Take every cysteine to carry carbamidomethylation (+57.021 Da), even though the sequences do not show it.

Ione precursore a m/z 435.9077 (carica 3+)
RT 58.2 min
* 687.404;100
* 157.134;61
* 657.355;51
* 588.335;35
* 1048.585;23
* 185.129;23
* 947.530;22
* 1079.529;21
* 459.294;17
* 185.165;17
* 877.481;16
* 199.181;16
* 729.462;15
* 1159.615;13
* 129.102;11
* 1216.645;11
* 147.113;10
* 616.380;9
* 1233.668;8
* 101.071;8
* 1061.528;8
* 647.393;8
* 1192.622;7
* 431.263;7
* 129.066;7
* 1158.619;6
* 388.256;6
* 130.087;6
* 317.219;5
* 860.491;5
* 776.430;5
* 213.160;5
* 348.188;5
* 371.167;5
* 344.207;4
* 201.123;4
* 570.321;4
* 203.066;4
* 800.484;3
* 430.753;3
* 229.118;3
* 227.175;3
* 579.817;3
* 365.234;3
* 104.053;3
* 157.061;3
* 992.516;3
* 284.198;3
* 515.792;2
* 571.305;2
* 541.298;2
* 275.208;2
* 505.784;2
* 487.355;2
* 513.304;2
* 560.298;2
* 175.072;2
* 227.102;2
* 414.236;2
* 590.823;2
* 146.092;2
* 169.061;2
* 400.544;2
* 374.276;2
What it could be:
1) LLSDTECLVKK [99%]
Monoisotopic mass: 1304.7010 Da | Precursor mass error: +0.2 ppm | Bond coverage: 10 of 10 | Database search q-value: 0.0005
Assigned peaks:
- 129.102: y1-H2O
- 130.087: y1-NH3
- 147.113: y1
- 199.181: a2
- 227.175: b2
- 275.208: y2
- 374.276: y3
- 487.355: y4
- 571.305: b10-H2O^2+
- 647.393: y5
- 776.430: y6
- 877.481: y7
- 992.516: y8
- 1061.528: y9-H2O
- 1079.529: y9
- 1159.615: b10
- 1192.622: y10
Another precursor seems to contribute: AGQTSMIARLEK [z=3] - b2 129.066, y5 616.380, y6 729.462, y8 947.530, y9 1048.585, y11 1233.668

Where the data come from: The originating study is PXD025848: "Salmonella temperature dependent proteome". The sample originates from Salmonella enterica subsp. enterica serovar Typhimurium str. 14028S. Late-log cells lysed in 9.3 M urea; DTT reduction, iodoacetamide alkylation, LysC/trypsin digestion; nano-LC on PepMap C18 (50 cm, 180 min gradient) with Q Exactive Plus, data-dependent MS/MS, label-free quantification. Conditions of this sample: strain: 14028s (NCTC 12023); genotype: wild type; material: whole cell lysate; treatment: growth temperature 20 °C; medium: LB medium. The peptides result from digestion with trypsin.